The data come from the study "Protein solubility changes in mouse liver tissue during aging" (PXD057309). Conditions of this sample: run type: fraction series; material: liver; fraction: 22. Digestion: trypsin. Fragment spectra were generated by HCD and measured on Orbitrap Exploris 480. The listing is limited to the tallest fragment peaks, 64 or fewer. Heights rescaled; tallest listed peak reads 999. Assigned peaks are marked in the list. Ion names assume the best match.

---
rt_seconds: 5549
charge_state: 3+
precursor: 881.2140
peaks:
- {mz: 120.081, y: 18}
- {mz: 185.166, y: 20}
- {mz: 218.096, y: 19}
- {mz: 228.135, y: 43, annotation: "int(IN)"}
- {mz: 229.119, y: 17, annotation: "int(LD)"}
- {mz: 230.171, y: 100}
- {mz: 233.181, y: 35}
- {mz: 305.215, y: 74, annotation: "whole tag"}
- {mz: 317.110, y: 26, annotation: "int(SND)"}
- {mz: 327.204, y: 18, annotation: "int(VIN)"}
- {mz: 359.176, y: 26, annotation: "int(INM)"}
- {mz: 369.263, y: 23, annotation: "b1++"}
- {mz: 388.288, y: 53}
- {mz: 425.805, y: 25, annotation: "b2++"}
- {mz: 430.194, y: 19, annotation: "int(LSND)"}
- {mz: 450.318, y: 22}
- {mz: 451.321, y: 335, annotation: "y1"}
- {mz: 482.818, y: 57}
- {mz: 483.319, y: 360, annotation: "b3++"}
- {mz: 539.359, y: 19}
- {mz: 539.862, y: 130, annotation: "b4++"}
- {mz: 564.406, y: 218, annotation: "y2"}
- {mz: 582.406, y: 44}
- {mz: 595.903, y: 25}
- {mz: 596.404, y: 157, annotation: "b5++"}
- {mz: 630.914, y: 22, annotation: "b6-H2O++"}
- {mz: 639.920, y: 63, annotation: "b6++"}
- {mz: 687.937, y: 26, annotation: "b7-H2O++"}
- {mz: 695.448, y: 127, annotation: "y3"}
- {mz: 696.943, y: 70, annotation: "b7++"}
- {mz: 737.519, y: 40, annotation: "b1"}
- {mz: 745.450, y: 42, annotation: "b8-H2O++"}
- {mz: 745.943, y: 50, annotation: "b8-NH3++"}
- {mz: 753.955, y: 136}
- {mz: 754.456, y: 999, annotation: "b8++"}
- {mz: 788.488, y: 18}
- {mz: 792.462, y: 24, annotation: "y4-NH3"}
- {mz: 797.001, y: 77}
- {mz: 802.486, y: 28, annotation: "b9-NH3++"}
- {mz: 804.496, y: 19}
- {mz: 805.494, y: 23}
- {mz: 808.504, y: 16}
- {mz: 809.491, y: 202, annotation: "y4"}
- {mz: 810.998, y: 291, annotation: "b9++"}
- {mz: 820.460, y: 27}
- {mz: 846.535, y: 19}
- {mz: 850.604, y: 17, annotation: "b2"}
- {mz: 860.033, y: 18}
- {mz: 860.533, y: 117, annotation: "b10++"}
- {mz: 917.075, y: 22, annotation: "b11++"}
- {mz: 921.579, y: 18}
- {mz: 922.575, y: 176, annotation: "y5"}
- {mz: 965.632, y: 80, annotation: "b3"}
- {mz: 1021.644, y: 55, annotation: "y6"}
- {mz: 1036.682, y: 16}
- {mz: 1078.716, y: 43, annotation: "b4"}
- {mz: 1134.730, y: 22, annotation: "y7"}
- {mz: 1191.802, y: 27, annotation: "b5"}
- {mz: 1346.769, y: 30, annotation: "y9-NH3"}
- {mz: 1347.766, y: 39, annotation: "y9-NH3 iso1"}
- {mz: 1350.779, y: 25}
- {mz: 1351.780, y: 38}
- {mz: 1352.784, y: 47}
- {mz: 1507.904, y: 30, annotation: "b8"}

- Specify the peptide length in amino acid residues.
  Residues: 15.

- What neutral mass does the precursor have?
  2640.620 Da, calculated as (m/z − 1.00728) × 3.

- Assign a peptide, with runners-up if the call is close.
  [+304.2071]-K[+304.2071]LDILSNDLVINMLK[+304.2071]
ID confidence: 99%

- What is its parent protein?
  Fructose-1,6-bisphosphatase 1 (Fbp1, Q9QXD6), residues 73 to 87 (not unique: other genes encoding it, 1).

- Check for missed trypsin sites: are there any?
  Cleavage was missed after K1, for a total of 1.

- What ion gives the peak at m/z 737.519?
  m/z 737.519 is due to b1, that is, the first residue (K), charge 1+.